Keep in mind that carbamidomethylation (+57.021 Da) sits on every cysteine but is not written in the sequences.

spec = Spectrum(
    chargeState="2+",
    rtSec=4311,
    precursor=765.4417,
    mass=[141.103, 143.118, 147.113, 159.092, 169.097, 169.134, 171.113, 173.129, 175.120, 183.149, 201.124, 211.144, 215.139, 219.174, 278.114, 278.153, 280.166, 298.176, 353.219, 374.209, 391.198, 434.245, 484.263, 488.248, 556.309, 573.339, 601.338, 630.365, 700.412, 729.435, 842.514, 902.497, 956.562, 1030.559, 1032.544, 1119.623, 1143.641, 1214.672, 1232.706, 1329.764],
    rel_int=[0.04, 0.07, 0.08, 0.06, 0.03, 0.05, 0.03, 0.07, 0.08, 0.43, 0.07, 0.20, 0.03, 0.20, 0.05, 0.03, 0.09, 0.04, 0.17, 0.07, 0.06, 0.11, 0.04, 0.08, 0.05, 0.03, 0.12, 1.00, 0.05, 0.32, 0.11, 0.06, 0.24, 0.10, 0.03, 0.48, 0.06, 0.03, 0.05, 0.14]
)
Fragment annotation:
147.113 → y(1)+ +K
278.153 → y(2)+ +M
434.245 → y(3)+ +K(+27.99)
630.365 → y(5)+ +PV
729.435 → y(6)+ +V
842.514 → y(7)+ +L
956.562 → y(8)+ +N
1119.623 → y(9)+ +Y
1232.706 → y(10)+ +I
1329.764 → y(11)+ +P
201.124 → b(2)+ +LS
298.176 → b(3)+ +P
280.166 → b(3)-H2O+
556.309 → b(5)-H2O+
173.129 → a(2)+
183.149 → internal PI-CO
211.144 → internal PI
278.114 → internal YN
353.219 → internal PVK(+27.99)
374.209 → internal PIY
391.198 → internal IYN
488.248 → internal PIYN
601.338 → internal PIYNL
Best candidate: LSPIYNLVPVK(+27.99)MK
Confidence in the match: 90%
Formula: C72H120N16O18S | Calculated mass: 1528.8687 Da | Cleavages seen: 10 of 12 | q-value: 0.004 | Neutral mass: 1528.869 Da | Residues the ladder does not order: L1-S2, P9-V10

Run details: Organism(s): Homo sapiens. Sample details: material: laser-microdissected glomeruli (FFPE kidney biopsy); clinical group: dense deposit disease. Digested with trypsin.